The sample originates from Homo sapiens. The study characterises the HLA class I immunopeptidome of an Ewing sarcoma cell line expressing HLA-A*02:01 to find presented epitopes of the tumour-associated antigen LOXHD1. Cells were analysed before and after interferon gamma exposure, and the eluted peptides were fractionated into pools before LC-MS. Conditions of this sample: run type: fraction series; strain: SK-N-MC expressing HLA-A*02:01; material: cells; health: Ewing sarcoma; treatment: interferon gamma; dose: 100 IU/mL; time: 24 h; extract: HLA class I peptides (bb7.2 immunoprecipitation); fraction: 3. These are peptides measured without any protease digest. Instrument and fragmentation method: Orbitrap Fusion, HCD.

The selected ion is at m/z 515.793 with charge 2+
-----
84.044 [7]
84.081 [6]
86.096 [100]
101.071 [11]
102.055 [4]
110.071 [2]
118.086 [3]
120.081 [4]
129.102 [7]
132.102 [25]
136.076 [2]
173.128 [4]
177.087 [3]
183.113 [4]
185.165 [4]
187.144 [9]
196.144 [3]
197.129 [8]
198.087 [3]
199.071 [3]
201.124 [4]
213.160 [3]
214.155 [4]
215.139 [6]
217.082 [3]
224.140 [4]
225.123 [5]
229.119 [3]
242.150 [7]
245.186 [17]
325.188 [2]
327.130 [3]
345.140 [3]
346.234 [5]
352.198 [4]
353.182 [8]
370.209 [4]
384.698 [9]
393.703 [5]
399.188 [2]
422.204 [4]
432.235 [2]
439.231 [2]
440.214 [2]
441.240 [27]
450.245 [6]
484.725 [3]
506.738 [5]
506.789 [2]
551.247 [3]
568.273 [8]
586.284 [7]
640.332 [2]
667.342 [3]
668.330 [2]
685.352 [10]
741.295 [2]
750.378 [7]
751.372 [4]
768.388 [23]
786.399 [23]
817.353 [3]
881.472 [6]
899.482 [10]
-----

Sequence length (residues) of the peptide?
Number of residues: 9.

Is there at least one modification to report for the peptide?
No, none.

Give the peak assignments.
y1: 132.102
y2: 245.186
y3: 346.234
b2: 242.150
b3: 370.209
b5: 586.284
b6: 685.352
b7: 786.399
b8: 899.482
b2-H2O: 224.140
b2-NH3: 225.123
b3-H2O: 352.198
b3-NH3: 353.182
b4-H2O: 439.231
b4-NH3: 440.214
b5-H2O: 568.273
b6-H2O: 667.342
b6-NH3: 668.330
b7-H2O: 768.388
b8-H2O: 881.472
a1: 101.071
a2: 214.155
precursor-H2O^2: 506.789
internal-VT-CO: 173.128
internal-VT-H2O: 183.113
internal-TL-CO: 187.144
internal-TL-H2O: 197.129
internal-SE-H2O: 199.071
internal-VT: 201.124
internal-TL: 215.139
internal-SE: 217.082
internal-EV: 229.119
internal-QSE-H2O: 327.130
internal-QSE: 345.140
immonium E-H2O: 84.044
immonium L/I: 86.096
immonium E: 102.055

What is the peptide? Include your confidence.
#1 QLQSEVTLL - 99%

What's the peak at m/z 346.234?
The ion at m/z 346.234 is y3, corresponding to the last 3 residues (TLL), charge 1+.

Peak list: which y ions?
y1, y2 and y3.

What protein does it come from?
Cyclic AMP-dependent transcription factor ATF-2 (ATF2, P15336), residues 393 to 401.

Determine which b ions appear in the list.
b2, b3, b5, b6, b7 and b8.